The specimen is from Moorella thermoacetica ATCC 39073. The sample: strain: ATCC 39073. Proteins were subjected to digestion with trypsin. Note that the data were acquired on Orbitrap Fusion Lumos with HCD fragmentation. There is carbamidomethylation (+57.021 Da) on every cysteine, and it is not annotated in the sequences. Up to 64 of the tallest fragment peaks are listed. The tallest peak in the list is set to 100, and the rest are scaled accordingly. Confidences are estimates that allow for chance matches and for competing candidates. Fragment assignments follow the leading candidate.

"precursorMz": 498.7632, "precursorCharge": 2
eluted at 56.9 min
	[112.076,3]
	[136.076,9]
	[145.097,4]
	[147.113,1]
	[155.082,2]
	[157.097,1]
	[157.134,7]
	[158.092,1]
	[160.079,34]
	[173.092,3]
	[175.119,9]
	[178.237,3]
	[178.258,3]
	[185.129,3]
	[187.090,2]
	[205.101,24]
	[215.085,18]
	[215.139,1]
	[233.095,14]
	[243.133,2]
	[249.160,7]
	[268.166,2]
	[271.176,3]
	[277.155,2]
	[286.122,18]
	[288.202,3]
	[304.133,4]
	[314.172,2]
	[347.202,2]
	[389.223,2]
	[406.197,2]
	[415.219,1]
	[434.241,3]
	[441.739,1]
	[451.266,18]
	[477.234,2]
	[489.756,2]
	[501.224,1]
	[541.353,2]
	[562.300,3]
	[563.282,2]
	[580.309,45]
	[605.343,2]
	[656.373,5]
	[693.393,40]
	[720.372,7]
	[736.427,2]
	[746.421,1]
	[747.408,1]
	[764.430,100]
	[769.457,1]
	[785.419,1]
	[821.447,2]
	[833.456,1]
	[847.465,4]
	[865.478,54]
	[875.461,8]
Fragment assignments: {"136.076": "Imm-Y", "145.097": "internal-TA-28", "155.082": "internal-TA-18", "157.134": "internal-AI-28", "158.092": "y(1)-17", "173.092": "internal-TA", "175.119": "y(1)", "185.129": "internal-AI", "205.101": "a(2)", "215.085": "b(2)-18", "215.139": "internal-IE-28", "233.095": "b(2)", "243.133": "internal-IE", "249.160": "internal-YL-28", "271.176": "y(2)-17", "277.155": "internal-YL", "286.122": "b(3)-18", "288.202": "y(2)", "304.133": "b(3)", "314.172": "internal-AIE", "347.202": "y(5)(2+)", "406.197": "internal-IEY", "415.219": "internal-TAIE", "434.241": "y(3)-17", "451.266": "y(3)", "477.234": "internal-AIEY", "489.756": "precursor-18(2+)", "562.300": "y(4)-18", "563.282": "y(4)-17", "580.309": "y(4)", "693.393": "y(5)", "746.421": "y(6)-18", "747.408": "y(6)-17", "764.430": "y(6)", "847.465": "y(7)-18", "865.478": "y(7)"}
Assignment: MTAIEYLR (prob. 99%)
Formula: C44H73N11O13S
Theoretical neutral mass: 995.5110 Da
Mass error: +0.8 ppm
Explained intensity: 83%
Cleavages seen: 7 of 7
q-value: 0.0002